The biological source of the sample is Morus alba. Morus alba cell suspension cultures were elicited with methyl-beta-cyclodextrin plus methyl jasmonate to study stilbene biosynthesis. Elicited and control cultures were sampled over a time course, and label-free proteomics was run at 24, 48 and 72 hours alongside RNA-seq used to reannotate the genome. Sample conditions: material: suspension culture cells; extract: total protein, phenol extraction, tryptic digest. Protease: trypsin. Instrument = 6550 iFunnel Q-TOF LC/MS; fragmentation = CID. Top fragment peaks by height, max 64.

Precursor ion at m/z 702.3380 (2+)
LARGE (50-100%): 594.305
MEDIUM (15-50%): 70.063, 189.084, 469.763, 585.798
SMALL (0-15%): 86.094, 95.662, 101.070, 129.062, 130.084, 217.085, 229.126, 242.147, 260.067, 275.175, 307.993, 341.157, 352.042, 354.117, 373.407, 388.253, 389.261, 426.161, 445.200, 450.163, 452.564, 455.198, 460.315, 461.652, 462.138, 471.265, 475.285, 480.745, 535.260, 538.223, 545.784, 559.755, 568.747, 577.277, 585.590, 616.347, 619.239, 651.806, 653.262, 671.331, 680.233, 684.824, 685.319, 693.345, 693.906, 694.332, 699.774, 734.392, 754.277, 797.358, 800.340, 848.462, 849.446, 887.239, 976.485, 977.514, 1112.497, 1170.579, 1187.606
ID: TDPNQNTGTSIQK, probability 99%
PTMs: none; Molecular formula: C56H94N18O24; Calculated monoisotopic mass: 1402.6688 Da; Intensity explained: 53%; Precursor neutral mass: 1402.661 Da; Residues the ladder does not order: N4-Q5, T7-T9, Q12-K13
Peak assignments: 70.063 (P immonium), 86.094 (L/I immonium), 101.070 (Q immonium), 130.084 (y1-NH3), 189.084 (a2), 217.085 (b2), 275.175 (y2), 388.253 (y3), 475.285 (y4), 538.223 (b5-H2O), 545.784 (y10++), 585.798 (y11-NH3++), 594.305 (y11++), 651.806 (y12++), 653.262 (b6-NH3), 693.345 (p-H2O++), 734.392 (y7), 848.462 (y8), 1112.497 (b11-NH3), 1170.579 (y11-NH3), 1187.606 (y11)